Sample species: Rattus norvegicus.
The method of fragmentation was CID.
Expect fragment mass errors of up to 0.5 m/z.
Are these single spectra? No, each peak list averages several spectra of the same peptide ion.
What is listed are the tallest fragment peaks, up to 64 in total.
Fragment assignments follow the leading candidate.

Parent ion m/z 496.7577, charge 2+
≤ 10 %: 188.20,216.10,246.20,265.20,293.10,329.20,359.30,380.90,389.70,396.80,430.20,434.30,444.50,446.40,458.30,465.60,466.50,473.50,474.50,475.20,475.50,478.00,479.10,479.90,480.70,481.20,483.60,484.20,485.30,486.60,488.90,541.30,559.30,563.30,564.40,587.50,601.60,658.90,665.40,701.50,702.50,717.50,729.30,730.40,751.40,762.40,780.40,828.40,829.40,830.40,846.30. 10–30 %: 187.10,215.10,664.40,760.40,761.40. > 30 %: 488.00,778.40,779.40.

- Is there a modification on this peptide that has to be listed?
  Nope.

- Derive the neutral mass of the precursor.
  The value is 991.501 Da, the product of (m/z − 1.00728) and 2.

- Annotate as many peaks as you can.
  434.30 y4+
563.30 y5+
664.40 y6+
778.40 y7+
215.10 b2+
760.40 y7-H2O+
380.90 y7-H2O++
829.40 b8-NH3+
187.10 a2+
488.00 precursor-H2O++
564.40 y5+ 13C
665.40 y6+ 13C
779.40 y7+ 13C
830.40 b8-NH3+ 13C

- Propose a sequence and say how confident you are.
  TLNTEGMVK
Match confidence: high
Competing matches: none

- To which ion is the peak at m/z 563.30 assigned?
  Ion y5+ is the peak at m/z 563.30: the last 5 residues (EGMVK), charge 1+.